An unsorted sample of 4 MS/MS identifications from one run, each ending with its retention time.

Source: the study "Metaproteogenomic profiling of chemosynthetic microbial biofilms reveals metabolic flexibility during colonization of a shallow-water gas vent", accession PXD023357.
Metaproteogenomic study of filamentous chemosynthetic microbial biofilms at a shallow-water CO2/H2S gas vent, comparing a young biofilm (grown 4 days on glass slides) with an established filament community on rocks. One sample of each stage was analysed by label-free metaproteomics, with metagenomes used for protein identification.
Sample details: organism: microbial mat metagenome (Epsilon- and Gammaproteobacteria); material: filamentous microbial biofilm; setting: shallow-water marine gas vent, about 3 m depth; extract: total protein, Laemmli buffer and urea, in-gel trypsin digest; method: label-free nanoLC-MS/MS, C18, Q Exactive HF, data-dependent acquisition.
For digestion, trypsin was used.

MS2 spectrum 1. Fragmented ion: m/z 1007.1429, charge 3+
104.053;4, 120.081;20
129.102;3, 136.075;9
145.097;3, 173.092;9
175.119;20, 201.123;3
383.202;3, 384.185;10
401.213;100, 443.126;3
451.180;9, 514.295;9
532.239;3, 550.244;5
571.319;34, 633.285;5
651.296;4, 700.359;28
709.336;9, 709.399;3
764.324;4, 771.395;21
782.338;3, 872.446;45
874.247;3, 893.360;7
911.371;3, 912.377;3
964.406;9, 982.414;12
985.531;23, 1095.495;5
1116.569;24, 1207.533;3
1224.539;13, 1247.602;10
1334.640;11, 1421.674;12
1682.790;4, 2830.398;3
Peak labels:
mz,ion
175.119,y1
401.213,y3
514.295,y4
571.319,y5
700.359,y6
771.395,y7
872.446,y8
985.531,y9
1116.569,y10
1247.602,y11
1334.640,y12
1421.674,y13
1682.790,y16
173.092,b2
451.180,b4
550.244,b5
651.296,b6
782.338,b7
911.371,b8
982.414,b9
1095.495,b10
1224.539,b11
383.202,y3-H2O
384.185,y3-NH3
532.239,b5-H2O
633.285,b6-H2O
764.324,b7-H2O
893.360,b8-H2O
964.406,b9-H2O
145.097,a2
201.123,internal VT
104.053,imm M
120.081,imm F
136.075,imm Y
912.377,b8 isotope
Interpretation: TAYDVTMEALEIGGFSSMMITAEGIPER
Confidence: confident, 99%
Retention time: 160.7 min

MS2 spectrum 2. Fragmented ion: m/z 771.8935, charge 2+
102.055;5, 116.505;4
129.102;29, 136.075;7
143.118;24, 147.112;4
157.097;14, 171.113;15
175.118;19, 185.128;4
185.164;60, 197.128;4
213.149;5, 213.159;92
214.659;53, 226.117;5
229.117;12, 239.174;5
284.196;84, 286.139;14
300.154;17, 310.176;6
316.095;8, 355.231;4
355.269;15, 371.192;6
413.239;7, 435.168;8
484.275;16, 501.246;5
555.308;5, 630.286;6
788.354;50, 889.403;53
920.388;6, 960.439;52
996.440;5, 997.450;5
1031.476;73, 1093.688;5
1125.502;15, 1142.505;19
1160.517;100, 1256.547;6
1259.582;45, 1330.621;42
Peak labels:
mz,ion
175.118,y1
501.246,y3
630.286,y4
788.354,y6
889.403,y7
960.439,y8
1031.476,y9
1160.517,y10
1259.582,y11
1330.621,y12
213.159,b2
284.196,b3
1142.505,y10-H2O
185.164,a2
143.118,internal AV-CO
171.113,internal AV
185.128,internal LA
229.117,internal VE
300.154,internal AVE
371.192,internal AVEA
413.239,internal LAVE
102.055,imm E
136.075,imm Y
Interpretation: VLAVEAATGTEYYR
Confidence: confident, 99%
Retention time: 92.0 min

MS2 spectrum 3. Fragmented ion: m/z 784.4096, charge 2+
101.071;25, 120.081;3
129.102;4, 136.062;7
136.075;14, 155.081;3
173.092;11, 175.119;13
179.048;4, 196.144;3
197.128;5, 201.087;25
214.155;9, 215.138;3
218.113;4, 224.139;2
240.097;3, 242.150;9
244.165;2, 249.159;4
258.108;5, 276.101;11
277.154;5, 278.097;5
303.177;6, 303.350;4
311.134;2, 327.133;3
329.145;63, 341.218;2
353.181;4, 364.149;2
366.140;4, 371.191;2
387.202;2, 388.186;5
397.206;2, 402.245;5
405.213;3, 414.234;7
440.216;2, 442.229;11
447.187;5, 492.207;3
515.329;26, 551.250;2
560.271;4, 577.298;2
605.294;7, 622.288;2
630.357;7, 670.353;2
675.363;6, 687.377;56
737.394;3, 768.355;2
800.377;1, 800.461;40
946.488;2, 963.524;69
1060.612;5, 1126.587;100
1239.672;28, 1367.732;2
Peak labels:
mz,ion
175.119,y1
303.177,y2
402.245,y3
515.329,y4
630.357,y5
687.377,y6
800.461,y7
963.524,y8
1126.587,y9
1239.672,y10
1367.732,y11
201.087,b2
329.145,b3
442.229,b4
605.294,b5
768.355,b6
670.353,y6-NH3
675.363,y11-H2O++
311.134,b3-H2O
173.092,a2
414.234,a4
577.298,a5
214.155,internal QI-CO
240.097,internal EQ-H2O
242.150,internal QI
249.159,internal IY-CO
258.108,internal EQ
277.154,internal IY
327.133,internal YY
341.218,internal LVQ
353.181,internal EQI-H2O
371.191,internal EQI
405.213,internal QIY
440.216,internal IYY
101.071,imm Q
136.075,imm Y
Interpretation: AEQIYYIGDLVQR
Confidence: confident, 99%
Retention time: 127.4 min

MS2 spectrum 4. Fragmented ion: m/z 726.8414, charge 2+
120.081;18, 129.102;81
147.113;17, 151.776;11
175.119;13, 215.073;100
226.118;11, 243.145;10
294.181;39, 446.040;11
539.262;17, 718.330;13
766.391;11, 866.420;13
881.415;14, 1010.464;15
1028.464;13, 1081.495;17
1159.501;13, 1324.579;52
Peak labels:
mz,ion
147.113,y1
294.181,y2
539.262,y4
766.391,y6
881.415,y7
1010.464,y8
1081.495,y9
1324.579,y11
243.145,b2
1028.464,b9
1159.501,b10
129.102,y1-H2O
226.118,b2-NH3
718.330,prec-NH3++
120.081,imm F
Interpretation: KNEAEDVQNMFK
Confidence: confident, 99%
Retention time: 74.7 min